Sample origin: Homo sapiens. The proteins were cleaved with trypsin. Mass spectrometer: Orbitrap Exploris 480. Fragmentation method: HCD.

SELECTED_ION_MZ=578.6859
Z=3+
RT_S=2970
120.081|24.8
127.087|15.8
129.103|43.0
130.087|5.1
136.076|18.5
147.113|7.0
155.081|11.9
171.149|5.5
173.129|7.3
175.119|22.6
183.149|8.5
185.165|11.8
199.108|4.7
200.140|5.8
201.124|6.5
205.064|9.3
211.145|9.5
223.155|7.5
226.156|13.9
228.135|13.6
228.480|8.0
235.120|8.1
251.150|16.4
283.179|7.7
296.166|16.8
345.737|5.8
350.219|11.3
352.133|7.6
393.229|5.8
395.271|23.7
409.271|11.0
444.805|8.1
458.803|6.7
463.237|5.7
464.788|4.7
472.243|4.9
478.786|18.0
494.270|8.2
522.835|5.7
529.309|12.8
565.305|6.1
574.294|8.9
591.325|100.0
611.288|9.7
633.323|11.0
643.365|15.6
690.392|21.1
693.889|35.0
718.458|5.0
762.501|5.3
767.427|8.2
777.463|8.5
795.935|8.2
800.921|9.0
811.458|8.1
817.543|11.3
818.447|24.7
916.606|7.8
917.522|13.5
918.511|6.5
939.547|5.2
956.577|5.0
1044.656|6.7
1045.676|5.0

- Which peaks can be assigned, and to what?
  175.119	y1
393.229	y3
494.270	y4
591.325	y5
296.166	y5²⁺
690.392	y6
818.447	y7
917.522	y8
155.081	b2
283.179	b3
718.458	b7
817.543	b8
409.271	b8²⁺
916.606	b9
458.803	b9²⁺
1044.656	b10
522.835	b10²⁺
574.294	y5-NH3
127.087	a2
183.149	PL-CO internal
199.108	PT internal
200.140	VQ-CO internal
211.145	PL internal
226.156	PK internal
228.135	VQ internal
120.081	immonium F

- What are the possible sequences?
  GPKPKPLVVQVPTFAR [near certain, 99%]

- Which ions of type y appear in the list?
  y1, y3, y4, y5, y6, y7 and y8.

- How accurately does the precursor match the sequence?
  Calculated m/z: 578.6857; error: +0.4 ppm.